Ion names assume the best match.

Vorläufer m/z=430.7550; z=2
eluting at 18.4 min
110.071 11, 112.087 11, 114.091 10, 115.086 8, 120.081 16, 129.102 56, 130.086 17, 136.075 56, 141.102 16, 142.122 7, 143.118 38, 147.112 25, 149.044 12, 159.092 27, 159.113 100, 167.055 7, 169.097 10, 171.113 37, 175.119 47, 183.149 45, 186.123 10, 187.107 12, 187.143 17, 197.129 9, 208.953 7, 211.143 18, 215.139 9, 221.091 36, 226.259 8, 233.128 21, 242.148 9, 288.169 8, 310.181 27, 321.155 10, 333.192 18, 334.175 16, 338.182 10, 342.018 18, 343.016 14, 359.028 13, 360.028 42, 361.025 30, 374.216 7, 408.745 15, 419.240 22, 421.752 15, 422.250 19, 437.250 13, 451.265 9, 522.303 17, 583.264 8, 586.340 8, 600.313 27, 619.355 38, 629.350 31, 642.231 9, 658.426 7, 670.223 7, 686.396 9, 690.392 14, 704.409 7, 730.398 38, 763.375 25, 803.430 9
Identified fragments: [(136.08, "imm Y"), (175.12, "y1"), (143.12, "a2"), (619.36, "y5"), (171.11, "b2"), (310.18, "y5(2+)"), (522.30, "y4"), (690.39, "y6"), (112.09, "imm R-NH3"), (451.27, "y3"), (242.15, "b3")]
Shortlist:
  GLAPAYLR (95%)
Precursor error: +4.5 ppm | Explained intensity: 24%

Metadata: The proteins were cleaved with trypsin. Which instrument? Orbitrap Exploris 480.